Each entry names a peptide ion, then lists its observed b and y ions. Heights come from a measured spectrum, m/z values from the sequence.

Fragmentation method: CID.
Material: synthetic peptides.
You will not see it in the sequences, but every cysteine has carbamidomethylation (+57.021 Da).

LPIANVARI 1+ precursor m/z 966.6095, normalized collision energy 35
458.309 1 y4
509.308 3 b5
608.377 5 b6
643.389 2 y6
679.414 2 b7
756.473 2 y7
835.515 20 b8
853.525 100 y8

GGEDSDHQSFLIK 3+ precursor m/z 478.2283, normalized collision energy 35
187.144 2 y3 2+
244.093 4 b3
359.120 3 b4
373.281 2 y3
436.753 5 y7 2+
446.152 2 b5
457.168 2 b9 2+
494.267 8 y8 2+
520.349 2 y4
537.783 28 y9 2+
587.244 2 b11 2+
595.296 100 y10 2+
607.381 2 y5
659.817 87 y11 2+
688.328 1 y12 2+
735.440 1 y6

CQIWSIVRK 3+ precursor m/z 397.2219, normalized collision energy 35
147.113 4 y1
258.187 17 y4 2+
289.096 20 b2
301.703 33 y5 2+
303.214 11 y2
402.282 70 y3
451.285 100 y7 2+
515.366 42 y4
522.276 22 b8 2+
588.260 9 b4
602.398 34 y5
675.292 13 b5
788.478 2 y6

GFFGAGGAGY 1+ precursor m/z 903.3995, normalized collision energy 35
310.140 2 y3
352.166 1 b3
367.161 2 y4
409.187 2 b4
424.183 21 y5
480.224 16 b5
495.220 15 y6
537.246 23 b6
552.241 47 y7
594.267 21 b7
665.304 100 b8
699.310 93 y8
722.326 49 b9
846.378 1 y9

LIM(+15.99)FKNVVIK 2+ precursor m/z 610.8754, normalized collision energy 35
227.175 5 b2
260.197 13 y2
359.265 5 y3
374.211 10 b3
458.334 5 y4
481.281 5 b8 2+
497.791 100 y8 2+
521.279 3 b4
537.823 3 b9 2+
554.333 18 y9 2+
572.377 15 y5
700.472 10 y6
847.540 26 y7
862.486 5 b7
961.554 21 b8
994.575 21 y8
1074.638 15 b9

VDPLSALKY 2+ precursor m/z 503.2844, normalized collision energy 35
182.081 8 y1
215.103 13 b2
310.176 4 y2
396.237 100 y7 2+
412.747 6 b8 2+
423.260 2 y3
425.239 3 b4
453.750 2 y8 2+
494.297 12 y4
512.271 1 b5
581.329 6 y5
583.309 2 b6
694.413 1 y6
696.393 12 b7
791.466 35 y7
824.488 13 b8
906.493 1 y8

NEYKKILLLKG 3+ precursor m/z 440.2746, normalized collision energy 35
204.134 12 y2
215.655 15 y4 2+
244.093 18 b2
268.129 2 b4 2+
272.197 10 y5 2+
317.218 25 y3
328.739 16 y6 2+
332.177 4 b5 2+
388.719 29 b6 2+
392.786 15 y7 2+
407.156 15 b3
430.302 81 y4
456.834 11 y8 2+
501.803 13 b8 2+
535.251 4 b4
538.366 100 y9 2+
543.386 61 y5
558.345 11 b9 2+
602.887 16 y10 2+
622.392 17 b10 2+
656.471 12 y6
663.346 18 b5
776.430 4 b6
784.565 5 y7
889.514 2 b7

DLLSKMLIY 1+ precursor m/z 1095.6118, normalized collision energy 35
342.202 1 b3
429.234 3 b4
539.290 1 y4
557.329 3 b5
667.385 2 y5
688.370 14 b6
754.417 3 y6
801.454 32 b7
867.501 1 y7
914.538 100 b8
980.585 3 y8

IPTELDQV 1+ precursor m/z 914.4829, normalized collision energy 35
312.192 2 b3
361.172 1 y3
441.234 48 b4
474.256 3 y4
554.318 25 b5
603.298 3 y5
669.345 100 b6
704.346 4 y6
797.404 63 b7
801.399 33 y7

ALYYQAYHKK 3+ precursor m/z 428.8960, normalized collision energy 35
185.128 6 b2
469.248 6 y7 2+
550.780 100 y8 2+
607.322 4 y9 2+

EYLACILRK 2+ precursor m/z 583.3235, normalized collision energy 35
265.195 37 y4 2+
293.113 37 b2
303.214 21 y2
345.210 5 y5 2+
380.729 16 y6 2+
406.197 16 b3
416.298 26 y3
437.271 63 y7 2+
477.234 5 b4
518.802 32 y8 2+
529.382 32 y4
689.413 79 y5
760.450 100 y6
873.534 47 y7
1019.534 21 b8